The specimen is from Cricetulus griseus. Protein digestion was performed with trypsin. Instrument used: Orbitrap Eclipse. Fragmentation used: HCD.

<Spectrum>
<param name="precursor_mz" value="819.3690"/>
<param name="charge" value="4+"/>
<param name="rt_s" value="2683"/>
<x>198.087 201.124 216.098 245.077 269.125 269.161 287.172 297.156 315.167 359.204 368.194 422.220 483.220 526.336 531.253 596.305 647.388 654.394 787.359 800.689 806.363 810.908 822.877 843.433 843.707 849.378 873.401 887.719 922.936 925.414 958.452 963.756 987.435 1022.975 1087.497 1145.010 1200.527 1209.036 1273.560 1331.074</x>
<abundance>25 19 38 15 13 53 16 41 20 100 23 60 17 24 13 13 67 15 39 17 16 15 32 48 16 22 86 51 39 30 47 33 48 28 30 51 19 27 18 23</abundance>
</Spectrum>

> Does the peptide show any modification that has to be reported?
No modifications to list.

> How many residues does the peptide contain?
It contains 32 residues.

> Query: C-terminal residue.
Arginine [R].

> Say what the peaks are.
198.087 [b3-18] | 201.124 [internal TV] | 216.098 [b3] | 245.077 [internal DE] | 287.172 [a4] | 297.156 [b4-18] | 315.167 [b4] | 359.204 [y3] | 368.194 [b5-18] | 422.220 [y8(2+)] | 483.220 [b6-18] | 531.253 [y5] | 596.305 [b7-18] | 787.359 [y15(2+)] | 806.363 [y23(3+)] | 822.877 [y16(2+)] | 843.433 [y8] | 849.378 [y24(3+)] | 873.401 [y17(2+)] | 887.719 [y25(3+)] | 922.936 [y18(2+)] | 925.414 [y26(3+)] | 958.452 [y9] | 963.756 [y27(3+)] | 987.435 [y28(3+)] | 1022.975 [y20(2+)] | 1087.497 [y10] | 1145.010 [y22(2+)] | 1200.527 [y23-17(2+)] | 1209.036 [y23(2+)] | 1273.560 [y24(2+)] | 1331.074 [y25(2+)]

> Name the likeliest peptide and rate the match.
* GGTVADLDEQDEEAVTAGGKEDEDPSKGDPSR | 0.99

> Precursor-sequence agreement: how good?
Theoretical m/z = 819.3671, thus error = +2.3 ppm.

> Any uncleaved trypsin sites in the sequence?
The sequence shows 2: after K20 and K27.

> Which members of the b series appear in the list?
b3 and b4.

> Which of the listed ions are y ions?
y3, y5, y8, y9, y10, y15, y16, y17, y18, y20, y22, y23, y24, y25, y26, y27 and y28.